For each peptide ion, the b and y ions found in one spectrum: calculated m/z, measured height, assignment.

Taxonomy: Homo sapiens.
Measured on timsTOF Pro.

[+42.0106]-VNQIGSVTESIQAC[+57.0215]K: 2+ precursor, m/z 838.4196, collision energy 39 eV
1179.567 / 46 <y11>
1122.546 / 63 <y10>
1035.514 / 44 <y9>
936.445 / 59 <y8>
835.398 / 89 <y7>
706.355 / 69 <y6>
641.325 / 73 <b6>
619.323 / 44 <y5>
497.272 / 62 <b4>
384.188 / 100 <b3>

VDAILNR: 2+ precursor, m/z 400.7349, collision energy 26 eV
701.394 / 100 <y6>
586.367 / 81 <y5>
515.330 / 30 <y4>
402.246 / 12 <y3>
289.162 / 9 <y2>
215.103 / 3 <b2>

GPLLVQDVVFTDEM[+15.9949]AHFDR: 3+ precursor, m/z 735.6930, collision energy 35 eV
1284.531 / 8 <y10>
1137.463 / 62 <y9>
1036.415 / 28 <y8>
1025.999 / 68 <y17 2+>
969.457 / 49 <y16 2+>
921.540 / 17 <b9>
921.388 / 48 <y7>
912.915 / 69 <y15 2+>
863.380 / 36 <y14 2+>
799.351 / 56 <y13 2+>
792.346 / 77 <y6>
741.838 / 67 <y12 2+>
723.404 / 81 <b7>
692.304 / 97 <y11 2+>
645.310 / 34 <y5>
642.769 / 66 <y10 2+>
608.377 / 52 <b6>
574.273 / 46 <y4>
569.235 / 57 <y9 2+>
518.711 / 39 <y8 2+>
480.318 / 72 <b5>
437.214 / 76 <y3>
396.677 / 100 <y6 2+>
381.250 / 64 <b4>
268.166 / 56 <b3>

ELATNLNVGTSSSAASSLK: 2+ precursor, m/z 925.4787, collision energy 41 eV
1321.696 / 82 <y14>
1208.612 / 87 <y13>
1094.569 / 36 <y12>
995.500 / 100 <y11>
938.479 / 58 <y10>
912.479 / 45 <b9>
855.457 / 66 <b8>
837.431 / 85 <y9>
756.389 / 65 <b7>
750.399 / 90 <y8>
663.367 / 62 <y7>
642.346 / 58 <b6>
529.262 / 52 <b5>
505.298 / 43 <y5>
415.219 / 51 <b4>
347.229 / 62 <y3>
314.171 / 65 <b3>

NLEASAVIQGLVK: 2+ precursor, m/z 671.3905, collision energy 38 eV
1114.647 / 74 <y11>
985.604 / 60 <y10>
914.567 / 43 <y9>
827.535 / 47 <y8>
756.498 / 74 <y7>
657.429 / 60 <y6>
544.345 / 80 <y5>
428.214 / 65 <b4>
416.287 / 64 <y4>
357.177 / 100 <b3>
228.134 / 73 <b2>

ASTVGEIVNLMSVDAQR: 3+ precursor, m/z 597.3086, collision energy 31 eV
1132.578 / 52 <y10>
1033.510 / 78 <y9>
984.536 / 70 <b10>
919.467 / 70 <y8>
871.452 / 95 <b9>
806.383 / 51 <y7>
675.342 / 61 <y6>
623.335 / 97 <y11 2+>
588.310 / 76 <y5>
545.257 / 100 <b6>
489.242 / 91 <y4>
374.215 / 82 <y3>

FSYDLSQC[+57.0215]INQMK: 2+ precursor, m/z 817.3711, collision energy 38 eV
1486.667 / 32 <y12>
1399.634 / 16 <y11>
1236.571 / 31 <y10>
1121.544 / 36 <y9>
1114.487 / 24 <b9>
1008.460 / 90 <y8>
1001.403 / 26 <b8>
921.428 / 50 <y7>
841.373 / 37 <b7>
793.370 / 62 <y6>
713.314 / 32 <b6>
633.339 / 35 <y5>
626.282 / 36 <b5>
520.255 / 95 <y4>
513.198 / 100 <b4>
406.212 / 43 <y3>
278.153 / 31 <y2>